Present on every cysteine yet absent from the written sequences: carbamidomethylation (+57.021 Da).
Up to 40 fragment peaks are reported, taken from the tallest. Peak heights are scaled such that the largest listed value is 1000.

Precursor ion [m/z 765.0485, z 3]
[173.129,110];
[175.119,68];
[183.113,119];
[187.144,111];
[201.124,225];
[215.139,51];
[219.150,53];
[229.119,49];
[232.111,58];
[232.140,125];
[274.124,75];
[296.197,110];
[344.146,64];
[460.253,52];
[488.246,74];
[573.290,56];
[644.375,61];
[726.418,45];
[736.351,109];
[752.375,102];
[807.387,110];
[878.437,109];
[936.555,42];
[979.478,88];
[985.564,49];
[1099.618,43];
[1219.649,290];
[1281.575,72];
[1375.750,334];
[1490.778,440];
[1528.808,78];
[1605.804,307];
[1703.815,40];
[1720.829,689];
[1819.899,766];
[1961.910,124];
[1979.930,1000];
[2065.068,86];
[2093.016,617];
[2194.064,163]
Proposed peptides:
- VTLCVDDDRPPFSFAIVEGR	99%
PTMs: only the fixed ones
Elemental formula: C101H157N27O32S
Precursor mass error: +1.2 ppm
Matched intensity: 73%
Bonds covered: 12 of 19
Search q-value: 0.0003
Source protein: Pyridoxamine 5'-phosphate oxidase (SRIMR7_04635, A0ABY3YYT2)
Order taken from the database: V5-D6, P10-F14, A15-I16, V17-E18
Assigned peaks:
- a2, 173.129
- y1, 175.119
- b2-H2O, 183.113
- int TL-CO, 187.144
- b2, 201.124
- int TL, 215.139
- int VE, 229.119
- y2, 232.140
- int LC, 274.124
- b3-H2O, 296.197
- y4, 460.253
- y6, 644.375
- y11, 1219.649
- y12, 1375.750
- y13, 1490.778
- y14, 1605.804
- y15-NH3, 1703.815
- y16, 1819.899
- y17-H2O, 1961.910
- y17, 1979.930
- y18, 2093.016
- y19, 2194.064

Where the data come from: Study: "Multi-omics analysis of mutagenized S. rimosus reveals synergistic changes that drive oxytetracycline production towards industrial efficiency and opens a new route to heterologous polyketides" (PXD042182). Species: Streptomyces rimosus subsp. rimosus. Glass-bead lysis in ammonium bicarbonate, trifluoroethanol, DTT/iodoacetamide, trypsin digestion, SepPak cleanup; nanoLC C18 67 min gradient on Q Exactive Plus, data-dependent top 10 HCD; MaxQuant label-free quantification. The sample: material: cells. enzyme=trypsin. The peak lists were processed by MaxQuant, which moves fragments of known charge to their 1+ m/z.